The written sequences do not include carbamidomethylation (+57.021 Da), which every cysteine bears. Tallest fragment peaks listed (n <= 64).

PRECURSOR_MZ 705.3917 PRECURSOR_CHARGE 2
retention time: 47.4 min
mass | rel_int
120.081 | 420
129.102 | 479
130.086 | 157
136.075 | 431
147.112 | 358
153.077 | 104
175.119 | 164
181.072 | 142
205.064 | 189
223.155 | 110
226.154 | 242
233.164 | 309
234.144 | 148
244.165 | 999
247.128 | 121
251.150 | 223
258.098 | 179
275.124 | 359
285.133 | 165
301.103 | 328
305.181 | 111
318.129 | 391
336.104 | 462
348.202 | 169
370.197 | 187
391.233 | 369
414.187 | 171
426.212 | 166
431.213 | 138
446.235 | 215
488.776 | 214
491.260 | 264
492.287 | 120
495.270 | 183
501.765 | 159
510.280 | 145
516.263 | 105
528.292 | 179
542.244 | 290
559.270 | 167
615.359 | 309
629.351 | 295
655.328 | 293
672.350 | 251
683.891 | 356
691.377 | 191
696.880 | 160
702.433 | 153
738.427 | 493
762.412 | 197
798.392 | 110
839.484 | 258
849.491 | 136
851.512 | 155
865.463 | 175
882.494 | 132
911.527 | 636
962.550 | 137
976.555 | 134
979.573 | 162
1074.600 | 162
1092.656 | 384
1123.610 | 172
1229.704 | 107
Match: (carb)-HHLQIPIHFPK - 99%
Formula: C67H100N20O14
Theoretical neutral mass: 1408.7728 Da
Precursor error: -2.8 ppm
Bond coverage: 9 of 10
Neutral mass: 1408.769 Da
Residues the ladder does not order: P6-I7
Annotation:
y1 147.11
y2 244.17
y3 391.23
y4 528.29
y6 738.43
y7 851.51
y8 979.57
y9 1092.66
y10 1229.70
y10²⁺ 615.36
b1 181.07
b2 318.13
b3 431.21
b4 559.27
b5 672.35
b7 882.49
b8²⁺ 510.28
y1-H2O 129.10
y1-NH3 130.09
y2-H2O 226.15
y8-NH3 962.55
b4-NH3 542.24
b5-NH3 655.33
b7-NH3 865.46
b8-NH3²⁺ 501.77
a1 153.08
p-NH3²⁺ 696.88
internal HL-CO 223.16
internal HL 251.15
internal HF 285.13
internal PIH 348.20
internal PIHF 495.27
immonium F 120.08

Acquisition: In terms of species, the sample is from Homo sapiens. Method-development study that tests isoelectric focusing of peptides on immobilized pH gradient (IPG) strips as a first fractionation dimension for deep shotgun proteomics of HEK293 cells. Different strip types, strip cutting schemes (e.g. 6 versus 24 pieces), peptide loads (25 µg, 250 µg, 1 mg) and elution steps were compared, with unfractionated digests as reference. Sample conditions: run type: fraction series; strain: HEK293; material: cells; dose: 1 mg peptide; fraction: 06. Protease for the digest: trypsin. Fragmentation technique: HCD.